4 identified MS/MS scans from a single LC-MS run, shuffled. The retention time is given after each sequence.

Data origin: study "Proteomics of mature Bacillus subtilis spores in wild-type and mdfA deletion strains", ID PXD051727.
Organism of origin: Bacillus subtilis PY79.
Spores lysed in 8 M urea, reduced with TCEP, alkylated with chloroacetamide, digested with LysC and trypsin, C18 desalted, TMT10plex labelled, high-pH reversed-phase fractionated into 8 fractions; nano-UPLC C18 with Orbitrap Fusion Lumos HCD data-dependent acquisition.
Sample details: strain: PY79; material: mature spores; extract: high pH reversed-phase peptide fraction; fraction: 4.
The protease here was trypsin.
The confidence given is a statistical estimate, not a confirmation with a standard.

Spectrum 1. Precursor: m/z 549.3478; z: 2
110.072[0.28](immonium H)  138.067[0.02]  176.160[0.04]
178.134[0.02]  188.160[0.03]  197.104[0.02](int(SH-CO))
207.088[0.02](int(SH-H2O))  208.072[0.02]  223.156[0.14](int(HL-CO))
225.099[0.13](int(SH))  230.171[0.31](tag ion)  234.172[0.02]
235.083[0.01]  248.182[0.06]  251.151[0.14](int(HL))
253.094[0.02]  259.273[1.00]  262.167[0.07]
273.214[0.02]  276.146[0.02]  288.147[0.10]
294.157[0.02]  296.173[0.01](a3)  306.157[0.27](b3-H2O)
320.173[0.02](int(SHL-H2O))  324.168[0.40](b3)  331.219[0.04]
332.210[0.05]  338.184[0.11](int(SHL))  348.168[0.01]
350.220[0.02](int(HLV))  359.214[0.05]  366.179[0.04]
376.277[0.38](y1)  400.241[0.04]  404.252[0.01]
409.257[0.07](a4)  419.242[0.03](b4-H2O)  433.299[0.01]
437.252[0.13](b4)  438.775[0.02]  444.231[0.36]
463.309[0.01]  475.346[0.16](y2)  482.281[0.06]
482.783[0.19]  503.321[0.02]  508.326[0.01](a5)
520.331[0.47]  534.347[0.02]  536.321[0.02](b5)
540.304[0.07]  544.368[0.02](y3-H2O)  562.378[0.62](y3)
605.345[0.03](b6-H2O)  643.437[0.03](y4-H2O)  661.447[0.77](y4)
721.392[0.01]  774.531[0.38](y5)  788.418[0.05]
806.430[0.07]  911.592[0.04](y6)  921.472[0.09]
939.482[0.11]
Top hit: VSHLVSVK[TMT6plex], 99%
RT (min): 26.6

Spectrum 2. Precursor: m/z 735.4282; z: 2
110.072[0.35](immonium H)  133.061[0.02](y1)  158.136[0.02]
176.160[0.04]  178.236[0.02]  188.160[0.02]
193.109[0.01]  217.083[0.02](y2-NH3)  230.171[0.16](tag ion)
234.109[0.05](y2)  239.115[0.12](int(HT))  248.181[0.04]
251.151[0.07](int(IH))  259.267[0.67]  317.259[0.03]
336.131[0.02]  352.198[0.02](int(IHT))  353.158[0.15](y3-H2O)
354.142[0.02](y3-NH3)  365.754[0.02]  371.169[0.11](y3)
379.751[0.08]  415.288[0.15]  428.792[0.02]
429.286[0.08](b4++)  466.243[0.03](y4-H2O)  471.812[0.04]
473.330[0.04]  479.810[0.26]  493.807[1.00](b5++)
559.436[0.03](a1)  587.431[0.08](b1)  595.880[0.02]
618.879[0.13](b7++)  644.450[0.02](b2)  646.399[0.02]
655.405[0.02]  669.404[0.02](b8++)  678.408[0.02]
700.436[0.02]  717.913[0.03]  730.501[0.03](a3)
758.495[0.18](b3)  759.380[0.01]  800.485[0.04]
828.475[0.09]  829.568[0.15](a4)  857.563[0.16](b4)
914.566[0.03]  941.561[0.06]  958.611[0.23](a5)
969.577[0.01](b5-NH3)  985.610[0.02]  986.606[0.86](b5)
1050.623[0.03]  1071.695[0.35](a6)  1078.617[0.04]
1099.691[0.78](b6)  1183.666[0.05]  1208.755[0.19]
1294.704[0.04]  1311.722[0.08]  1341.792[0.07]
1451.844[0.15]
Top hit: [TMT6plex]-K[TMT6plex]GNVEIHTN, 99%
RT (min): 26.0

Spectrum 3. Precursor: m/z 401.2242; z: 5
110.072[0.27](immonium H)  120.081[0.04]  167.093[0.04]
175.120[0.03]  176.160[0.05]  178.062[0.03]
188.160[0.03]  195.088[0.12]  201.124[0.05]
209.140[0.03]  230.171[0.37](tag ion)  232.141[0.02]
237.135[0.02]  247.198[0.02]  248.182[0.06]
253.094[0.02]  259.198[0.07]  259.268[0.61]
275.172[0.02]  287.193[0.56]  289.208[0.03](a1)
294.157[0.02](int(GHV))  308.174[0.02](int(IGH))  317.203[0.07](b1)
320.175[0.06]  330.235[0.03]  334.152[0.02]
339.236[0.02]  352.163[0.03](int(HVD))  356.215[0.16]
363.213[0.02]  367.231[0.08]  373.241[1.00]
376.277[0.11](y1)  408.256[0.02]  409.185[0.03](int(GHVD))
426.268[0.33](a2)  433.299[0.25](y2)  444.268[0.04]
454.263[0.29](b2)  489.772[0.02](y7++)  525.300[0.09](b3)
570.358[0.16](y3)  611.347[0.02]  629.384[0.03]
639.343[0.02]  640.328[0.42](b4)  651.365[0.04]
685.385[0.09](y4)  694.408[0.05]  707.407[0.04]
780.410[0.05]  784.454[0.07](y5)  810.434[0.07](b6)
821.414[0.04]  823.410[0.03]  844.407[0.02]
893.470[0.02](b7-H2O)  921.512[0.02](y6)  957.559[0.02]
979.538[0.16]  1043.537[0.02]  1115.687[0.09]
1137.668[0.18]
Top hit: [TMT6plex]-SHAN[Deamidated]IGTIGHVDHGK[TMT6plex], 85%
RT (min): 28.6

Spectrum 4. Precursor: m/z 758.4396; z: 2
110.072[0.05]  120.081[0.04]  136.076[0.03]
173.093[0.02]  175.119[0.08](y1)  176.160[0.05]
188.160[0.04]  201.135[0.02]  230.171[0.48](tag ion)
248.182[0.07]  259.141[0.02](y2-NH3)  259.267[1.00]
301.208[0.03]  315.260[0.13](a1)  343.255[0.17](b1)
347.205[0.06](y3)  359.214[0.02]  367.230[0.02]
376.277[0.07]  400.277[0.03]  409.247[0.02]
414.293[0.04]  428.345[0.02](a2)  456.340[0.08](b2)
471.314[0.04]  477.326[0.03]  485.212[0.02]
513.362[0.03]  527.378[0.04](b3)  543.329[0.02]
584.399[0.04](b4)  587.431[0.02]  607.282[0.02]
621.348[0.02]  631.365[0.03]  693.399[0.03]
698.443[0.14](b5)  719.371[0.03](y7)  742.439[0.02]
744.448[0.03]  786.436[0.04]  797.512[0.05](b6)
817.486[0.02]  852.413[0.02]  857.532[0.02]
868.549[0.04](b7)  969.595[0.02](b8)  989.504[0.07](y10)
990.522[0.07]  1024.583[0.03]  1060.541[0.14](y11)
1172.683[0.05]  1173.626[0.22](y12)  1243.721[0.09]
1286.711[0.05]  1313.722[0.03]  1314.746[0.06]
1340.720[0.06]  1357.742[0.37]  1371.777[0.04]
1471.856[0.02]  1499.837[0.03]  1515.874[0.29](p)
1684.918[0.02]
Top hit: [TMT6plex]-IIAGNVATAEATR, 99%
RT (min): 44.9